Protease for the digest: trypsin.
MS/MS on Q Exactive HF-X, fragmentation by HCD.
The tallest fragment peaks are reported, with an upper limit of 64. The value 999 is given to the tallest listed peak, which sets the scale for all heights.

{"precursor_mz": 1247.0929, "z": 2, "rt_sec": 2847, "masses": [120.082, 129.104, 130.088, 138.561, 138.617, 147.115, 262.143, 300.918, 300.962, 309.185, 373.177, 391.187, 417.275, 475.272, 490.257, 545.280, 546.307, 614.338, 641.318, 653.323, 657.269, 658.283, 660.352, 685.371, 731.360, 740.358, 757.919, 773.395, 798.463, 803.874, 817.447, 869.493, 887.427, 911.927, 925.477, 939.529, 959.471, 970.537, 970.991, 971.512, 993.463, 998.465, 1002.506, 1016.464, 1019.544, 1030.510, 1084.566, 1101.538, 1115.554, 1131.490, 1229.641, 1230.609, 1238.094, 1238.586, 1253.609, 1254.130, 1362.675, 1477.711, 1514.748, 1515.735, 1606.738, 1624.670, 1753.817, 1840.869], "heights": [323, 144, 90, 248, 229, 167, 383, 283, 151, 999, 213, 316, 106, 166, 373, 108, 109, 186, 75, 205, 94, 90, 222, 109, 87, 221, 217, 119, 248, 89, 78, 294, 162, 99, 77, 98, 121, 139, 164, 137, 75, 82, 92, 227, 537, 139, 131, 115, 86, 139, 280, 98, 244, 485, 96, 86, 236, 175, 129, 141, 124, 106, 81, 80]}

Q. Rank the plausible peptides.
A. RVQTEALATNYDDEFSYVEDK
Probability: 0.99

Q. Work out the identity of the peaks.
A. 120.08 is Imm-F | 129.10 is y1-H2O | 130.09 is y1-NH3 | 147.12 is y1 | 262.14 is y2 | 373.18 is y3-H2O | 391.19 is y3 | 490.26 is y4 | 614.34 is b5 | 653.32 is y5 | 685.37 is b6 | 740.36 is y6 | 798.46 is b7 | 803.87 is b14^2+ | 869.49 is b8 | 887.43 is y7 | 911.93 is b16-H2O^2+ | 970.54 is b9 | 993.46 is b17-H2O^2+ | 998.47 is y8-H2O | 1016.46 is y8 | 1084.57 is b10 | 1131.49 is y9 | 1229.64 is b11-H2O | 1230.61 is b11-NH3 | 1238.09 is prec-H2O^2+ | 1238.59 is prec-NH3^2+ | 1362.68 is b12 | 1477.71 is b13 | 1606.74 is b14 | 1624.67 is y13 | 1753.82 is b15 | 1840.87 is b16